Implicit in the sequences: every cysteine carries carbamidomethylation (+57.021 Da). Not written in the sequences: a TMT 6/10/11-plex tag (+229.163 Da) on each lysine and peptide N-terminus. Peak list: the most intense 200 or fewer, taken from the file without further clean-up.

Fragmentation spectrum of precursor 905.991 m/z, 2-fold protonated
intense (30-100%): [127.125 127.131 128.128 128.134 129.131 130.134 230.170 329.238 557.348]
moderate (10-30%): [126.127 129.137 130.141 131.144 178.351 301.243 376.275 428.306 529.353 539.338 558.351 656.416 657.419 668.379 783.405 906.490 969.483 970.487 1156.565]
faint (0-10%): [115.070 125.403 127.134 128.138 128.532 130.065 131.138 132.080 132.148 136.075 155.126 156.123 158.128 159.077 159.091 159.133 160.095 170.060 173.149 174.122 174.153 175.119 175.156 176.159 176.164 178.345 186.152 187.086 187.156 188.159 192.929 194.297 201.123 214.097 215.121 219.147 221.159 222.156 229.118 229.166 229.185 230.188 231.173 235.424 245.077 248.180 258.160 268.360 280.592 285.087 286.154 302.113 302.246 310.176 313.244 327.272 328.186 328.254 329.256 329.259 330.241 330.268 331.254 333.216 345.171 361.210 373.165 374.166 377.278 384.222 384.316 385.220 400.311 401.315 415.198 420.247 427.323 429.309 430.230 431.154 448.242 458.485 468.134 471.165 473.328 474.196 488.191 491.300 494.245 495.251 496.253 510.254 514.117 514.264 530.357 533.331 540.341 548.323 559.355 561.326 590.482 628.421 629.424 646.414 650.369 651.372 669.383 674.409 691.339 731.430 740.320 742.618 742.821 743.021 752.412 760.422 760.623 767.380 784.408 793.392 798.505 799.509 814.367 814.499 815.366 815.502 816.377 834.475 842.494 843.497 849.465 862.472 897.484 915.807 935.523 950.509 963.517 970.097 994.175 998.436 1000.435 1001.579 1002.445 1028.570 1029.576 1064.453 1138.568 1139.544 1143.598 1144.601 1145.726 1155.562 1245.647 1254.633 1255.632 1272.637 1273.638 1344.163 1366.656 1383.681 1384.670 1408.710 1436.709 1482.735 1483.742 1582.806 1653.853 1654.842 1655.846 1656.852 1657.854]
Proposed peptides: {"VVEVWWDEYK": "99%"}
Mods: only the fixed ones; Molecular formula: C82[13C]8H129N15[15N]2O22; Theoretical neutral mass: 1809.9707 Da; Matched intensity: 80%; Bonds covered: 9 of 9; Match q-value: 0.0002; Stretches of unproven order: none
Peak identities: y_1 at 376.275, y_2 at 539.338, y_3 at 668.379, y_4 at 783.405, y_5 at 969.483, y_6 at 1155.562, y_7 at 1254.633, y_8 at 1383.681, y_9 at 1482.735, b_1 at 329.238, b_2 at 428.306, b_3 at 557.348, b_4 at 656.416, b_5 at 842.494, b_6 at 1028.570, b_7 at 1143.598, b_8 at 1272.637, y_3-H2O at 650.369, y_8-NH3 at 1366.656, a_1 at 301.243, a_2 at 400.311, a_3 at 529.353, a_4 at 628.421, a_5 at 814.499, precursor-NH3^2 at 897.484, internal VE-CO at 201.123, internal VE at 229.118, internal DE at 245.077, internal VW-CO at 258.160, internal VW at 286.154, internal WD at 302.113, internal VEV-H2O at 310.176, internal VEV at 328.186, internal WW-CO at 345.171, internal WW at 373.165, internal EVW at 415.198, internal WDE at 431.154, internal WWD at 488.191, internal VEVW at 514.264, imm Y at 136.075, imm W at 159.091, cleaved tag at 230.170, reporter ion at 126.127, reporter ion at 127.125, reporter ion at 127.131, reporter ion at 127.134, reporter ion at 128.128, reporter ion at 128.134, reporter ion at 128.138, reporter ion at 129.131, reporter ion at 129.137, reporter ion at 130.134, reporter ion at 130.141, reporter ion at 131.138, reporter ion at 131.144, reporter ion M+1 at 132.148, imm W M+1 at 160.095, cleaved tag M+1 at 231.173, a_1 M+1 at 302.246, b_1 M+1 at 330.241, internal WW M+1 at 374.166, y_1 M+1 at 377.278, a_2 M+1 at 401.315, b_2 M+1 at 429.309, a_3 M+1 at 530.357, y_2 M+1 at 540.341, b_3 M+1 at 558.351, b_3 M+2 at 559.355, a_4 M+1 at 629.424, y_3-H2O M+1 at 651.372, b_4 M+1 at 657.419, y_3 M+1 at 669.383, y_4 M+1 at 784.408, a_5 M+1 at 815.502, b_5 M+1 at 843.497, y_5 M+1 at 970.487

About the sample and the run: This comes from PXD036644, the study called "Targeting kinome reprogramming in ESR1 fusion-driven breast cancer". Species in the dataset: Homo sapiens and Mus musculus. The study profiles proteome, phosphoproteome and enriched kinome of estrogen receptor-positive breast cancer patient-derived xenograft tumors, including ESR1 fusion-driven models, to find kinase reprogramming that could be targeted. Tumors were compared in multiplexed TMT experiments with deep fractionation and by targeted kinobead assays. Sample conditions: material: patient-derived xenograft tumor; clinical group: ER-positive breast cancer; fraction: 05. The proteins underwent trypsin digestion. The measurements used LTQ Orbitrap as the mass spectrometer and HCD for fragmentation.